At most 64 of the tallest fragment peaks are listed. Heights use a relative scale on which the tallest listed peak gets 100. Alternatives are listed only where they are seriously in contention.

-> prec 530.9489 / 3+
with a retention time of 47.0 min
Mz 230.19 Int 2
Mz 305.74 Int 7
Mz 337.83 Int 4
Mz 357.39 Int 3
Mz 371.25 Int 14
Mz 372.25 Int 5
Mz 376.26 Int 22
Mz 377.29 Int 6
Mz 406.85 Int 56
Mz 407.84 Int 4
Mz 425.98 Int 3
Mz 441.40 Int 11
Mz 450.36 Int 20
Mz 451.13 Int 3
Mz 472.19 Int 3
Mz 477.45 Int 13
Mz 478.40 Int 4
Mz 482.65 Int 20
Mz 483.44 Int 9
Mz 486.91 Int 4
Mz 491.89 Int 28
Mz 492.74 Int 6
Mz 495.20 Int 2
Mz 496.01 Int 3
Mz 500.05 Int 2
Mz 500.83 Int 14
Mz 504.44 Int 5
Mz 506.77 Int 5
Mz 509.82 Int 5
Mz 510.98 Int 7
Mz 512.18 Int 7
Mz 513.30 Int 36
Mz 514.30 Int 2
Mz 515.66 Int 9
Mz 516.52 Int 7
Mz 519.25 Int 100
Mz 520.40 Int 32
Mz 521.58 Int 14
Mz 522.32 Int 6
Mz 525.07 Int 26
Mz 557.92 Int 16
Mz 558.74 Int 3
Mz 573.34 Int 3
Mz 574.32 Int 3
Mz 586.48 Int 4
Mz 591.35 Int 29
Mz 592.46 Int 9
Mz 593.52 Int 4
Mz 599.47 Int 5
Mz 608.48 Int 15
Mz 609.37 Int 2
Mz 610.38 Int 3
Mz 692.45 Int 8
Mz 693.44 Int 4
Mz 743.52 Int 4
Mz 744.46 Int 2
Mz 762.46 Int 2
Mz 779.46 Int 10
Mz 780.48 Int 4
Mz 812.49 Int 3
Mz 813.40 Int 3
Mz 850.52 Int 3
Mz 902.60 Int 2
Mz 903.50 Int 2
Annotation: {"406.85": "b5++", "591.35": "y4", "525.07": "precursor-H2O+++", "376.26": "y1", "450.36": "b6++", "557.92": "b9++", "608.48": "b10++", "371.25": "b4++", "500.83": "b7++", "477.45": "y2", "441.40": "b6-H2O++", "779.46": "y6", "592.46": "y4 isotope", "692.45": "y5", "377.29": "y1 isotope", "780.48": "y6 isotope", "478.40": "y2 isotope", "693.44": "y5 isotope", "573.34": "y4-H2O", "850.52": "y7", "610.38": "b3", "812.49": "b5"}
Plausible peptides:
1) [+229.1629]-DHQMASTGGTK[+229.1629] - 0.99
Molecular formula: C60[13C]8H113N17[15N]2O22S
Calculated monoisotopic mass: 1589.8237 Da
From protein: Transient receptor potential cation channel subfamily M member 4 (TRPM4, Q8TD43)
Location: 172-182

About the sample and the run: The origin of the sample is Homo sapiens. Proteins were subjected to digestion with trypsin. The fragmentation method was CID, and the measurements were made on Orbitrap Fusion. Fragments were measured at unit resolution, so match them within 0.5 m/z.